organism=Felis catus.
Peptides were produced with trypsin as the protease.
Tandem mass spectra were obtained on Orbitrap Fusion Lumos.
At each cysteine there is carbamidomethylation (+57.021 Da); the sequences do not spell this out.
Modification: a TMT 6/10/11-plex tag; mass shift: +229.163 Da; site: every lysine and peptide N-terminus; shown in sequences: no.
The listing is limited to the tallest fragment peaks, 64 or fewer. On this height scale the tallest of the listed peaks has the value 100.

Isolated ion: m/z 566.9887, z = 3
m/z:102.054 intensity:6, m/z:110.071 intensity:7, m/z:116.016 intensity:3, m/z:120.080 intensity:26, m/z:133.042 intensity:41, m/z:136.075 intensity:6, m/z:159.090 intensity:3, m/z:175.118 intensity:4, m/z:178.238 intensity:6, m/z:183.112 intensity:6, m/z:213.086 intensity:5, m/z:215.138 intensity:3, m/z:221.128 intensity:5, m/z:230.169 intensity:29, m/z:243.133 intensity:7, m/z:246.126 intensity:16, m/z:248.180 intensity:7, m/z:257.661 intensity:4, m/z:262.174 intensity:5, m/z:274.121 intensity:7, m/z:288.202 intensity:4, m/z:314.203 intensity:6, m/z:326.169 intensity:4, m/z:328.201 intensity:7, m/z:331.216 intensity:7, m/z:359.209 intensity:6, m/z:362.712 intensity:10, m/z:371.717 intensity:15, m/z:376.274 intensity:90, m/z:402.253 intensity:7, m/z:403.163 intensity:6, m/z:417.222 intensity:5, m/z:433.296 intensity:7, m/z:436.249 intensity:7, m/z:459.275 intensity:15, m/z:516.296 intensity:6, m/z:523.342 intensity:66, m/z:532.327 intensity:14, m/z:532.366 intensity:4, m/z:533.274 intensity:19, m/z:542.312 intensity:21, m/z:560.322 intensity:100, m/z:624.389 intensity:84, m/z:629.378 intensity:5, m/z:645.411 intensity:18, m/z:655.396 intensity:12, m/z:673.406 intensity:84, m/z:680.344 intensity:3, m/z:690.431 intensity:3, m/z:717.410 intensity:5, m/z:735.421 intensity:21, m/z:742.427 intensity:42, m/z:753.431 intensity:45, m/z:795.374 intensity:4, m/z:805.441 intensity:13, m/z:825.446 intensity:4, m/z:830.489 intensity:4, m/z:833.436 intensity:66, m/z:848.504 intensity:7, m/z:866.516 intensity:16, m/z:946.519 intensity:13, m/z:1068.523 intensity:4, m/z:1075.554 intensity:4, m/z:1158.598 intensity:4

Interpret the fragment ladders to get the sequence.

Precursor m/z = 566.9887, charge = 3+, neutral mass = 1697.944 Da.

y fragments, read from the C-terminus, starting with one water and one proton (19.018):
y1 376.274: +357.256 = K(+229.16)
y2 523.342: +147.068 = F
y3 624.389: +101.047 = T
y4 753.431: +129.042 = E
y5 866.516: +113.085 = L/I
Beyond the last y ion, up to the whole peptide (MH+): 832.44 = residues left unassigned

b ions in order from the N-terminus, measured from a proton (1.007):
b1 331.216: +330.209 = T with the terminal +229.16
b2 402.253: +71.037 = A
b3 459.275: +57.022 = G
b4 560.322: +101.047 = T
b5 673.406: +113.084 = L/I
b6 833.436: +160.030 = C(+57.02)
b7 946.519: +113.083 = L/I
b8 1075.554: +129.035 = E
Last b -> MH+ - H2O (whole peptide): 605.39 = residues left unassigned

The peptide assignment is TAGTICLETFK, for which the calculated mass is 1697.943 Da. Telling L from I takes more than these masses.

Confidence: 99%
Annotated peaks: y1+ (376.274) | y2+ (523.342) | y2++ (262.174) | y3+ (624.389) | y4+ (753.431) | y5+ (866.516) | b1+ (331.216) | b2+ (402.253) | b3+ (459.275) | b4+ (560.322) | b5+ (673.406) | b6+ (833.436) | b7+ (946.519) | b8+ (1075.554) | y4-H2O+ (735.421) | y5-H2O+ (848.504) | b4-H2O+ (542.312) | b5-H2O+ (655.396) | b9-H2O+ (1158.598) | a4+ (532.327) | a5+ (645.411) | a6+ (805.441) | TI internal (215.138) | LE internal (243.133) | IC-CO internal (246.126) | IC internal (274.121) | CLE internal (403.163) | immonium E (102.054) | immonium F (120.080) | immonium C(cam) (133.042) | intact tag (230.169)